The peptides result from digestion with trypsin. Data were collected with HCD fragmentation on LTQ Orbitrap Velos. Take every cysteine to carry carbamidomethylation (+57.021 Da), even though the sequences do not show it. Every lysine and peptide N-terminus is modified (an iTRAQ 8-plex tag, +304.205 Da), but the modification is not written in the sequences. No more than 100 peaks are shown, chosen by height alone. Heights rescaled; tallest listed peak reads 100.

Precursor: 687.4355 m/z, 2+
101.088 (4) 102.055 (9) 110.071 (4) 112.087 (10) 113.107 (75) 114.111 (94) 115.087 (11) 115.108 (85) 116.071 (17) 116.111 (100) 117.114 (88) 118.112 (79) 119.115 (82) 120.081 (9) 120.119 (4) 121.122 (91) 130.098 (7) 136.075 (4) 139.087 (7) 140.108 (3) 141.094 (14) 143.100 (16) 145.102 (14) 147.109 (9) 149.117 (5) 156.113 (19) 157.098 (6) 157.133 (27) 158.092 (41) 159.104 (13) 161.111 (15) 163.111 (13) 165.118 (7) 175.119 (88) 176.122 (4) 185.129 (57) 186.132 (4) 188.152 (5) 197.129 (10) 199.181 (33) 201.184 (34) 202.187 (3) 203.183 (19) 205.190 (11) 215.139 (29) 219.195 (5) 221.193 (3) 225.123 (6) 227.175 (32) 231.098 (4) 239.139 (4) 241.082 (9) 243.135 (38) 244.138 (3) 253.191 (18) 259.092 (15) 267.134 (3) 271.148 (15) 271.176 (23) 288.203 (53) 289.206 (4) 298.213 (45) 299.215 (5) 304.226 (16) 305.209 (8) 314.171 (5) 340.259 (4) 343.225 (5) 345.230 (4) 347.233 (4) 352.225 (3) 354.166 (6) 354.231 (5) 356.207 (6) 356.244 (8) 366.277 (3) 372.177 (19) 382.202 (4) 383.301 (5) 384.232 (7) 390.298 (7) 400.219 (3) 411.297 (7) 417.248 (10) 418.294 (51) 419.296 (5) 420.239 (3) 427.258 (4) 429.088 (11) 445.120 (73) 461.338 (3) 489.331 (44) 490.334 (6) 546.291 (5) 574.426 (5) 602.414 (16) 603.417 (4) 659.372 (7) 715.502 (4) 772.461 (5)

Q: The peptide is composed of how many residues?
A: It has 9 residues.

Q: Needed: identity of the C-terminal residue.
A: Arginine, symbol R.

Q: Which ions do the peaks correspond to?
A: 175.12 y1 | 288.20 y2 | 417.25 y3 | 546.29 y4 | 659.37 y5 | 772.46 y6 | 418.29 b1 | 489.33 b2 | 602.41 b3 | 715.50 b4 | 158.09 y1-NH3 | 271.18 y2-NH3 | 400.22 y3-NH3 | 390.30 a1 | 461.34 a2 | 574.43 a3 | 298.21 int(AII) | 340.26 int(IIL) | 354.17 int(LEE-H2O) | 372.18 int(LEE) | 411.30 int(AIIL) | 102.06 imm. E | 112.09 imm. R-NH3 | 305.21 intact tag | 113.11 reporter ion | 114.11 reporter ion | 115.11 reporter ion | 116.11 reporter ion | 117.11 reporter ion | 118.11 reporter ion | 119.12 reporter ion | 120.12 reporter ion | 121.12 reporter ion | 176.12 y1 isotope | 289.21 y2 isotope | 299.22 int(AII) isotope | 419.30 b1 isotope | 490.33 b2 isotope | 603.42 b3 isotope

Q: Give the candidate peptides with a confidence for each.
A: LAIILEELR - very high

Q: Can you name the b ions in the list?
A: b1, b2, b3 and b4.

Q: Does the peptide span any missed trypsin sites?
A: Zero.